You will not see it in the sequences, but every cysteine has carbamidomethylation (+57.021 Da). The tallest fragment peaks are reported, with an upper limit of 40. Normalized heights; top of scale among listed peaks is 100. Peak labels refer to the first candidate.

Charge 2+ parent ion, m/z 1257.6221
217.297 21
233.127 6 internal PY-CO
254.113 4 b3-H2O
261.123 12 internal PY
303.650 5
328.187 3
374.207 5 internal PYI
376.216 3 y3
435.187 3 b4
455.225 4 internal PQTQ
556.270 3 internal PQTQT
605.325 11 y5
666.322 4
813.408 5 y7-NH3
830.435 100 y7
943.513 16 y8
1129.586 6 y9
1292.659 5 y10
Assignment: SSPYIVNFENAYWIPQTQTQK [probable, 90%]
Modifications: none; Molecular formula: C116H168N28O35; Monoisotopic mass: 2513.2227 Da; Precursor mass error: +2.8 ppm; Explained intensity: 85%; Species: Streptococcus mutans; Neutral mass: 2513.230 Da; Order not fixed by the main ion series: S1-Y4, I5-A11, P15-Q16, T17-Q18, T19-K21

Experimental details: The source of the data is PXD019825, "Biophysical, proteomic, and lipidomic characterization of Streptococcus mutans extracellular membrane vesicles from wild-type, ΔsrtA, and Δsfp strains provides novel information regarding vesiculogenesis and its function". The biological source of the sample is Streptococcus mutans serotype C. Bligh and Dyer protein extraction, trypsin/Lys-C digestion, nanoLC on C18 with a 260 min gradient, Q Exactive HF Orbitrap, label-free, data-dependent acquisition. Sample conditions: material: cytoplasmic membrane; medium: Terleckyj defined medium; genotype: srtA deletion. The digestion used trypsin. Spectrometer: Q Exactive HF.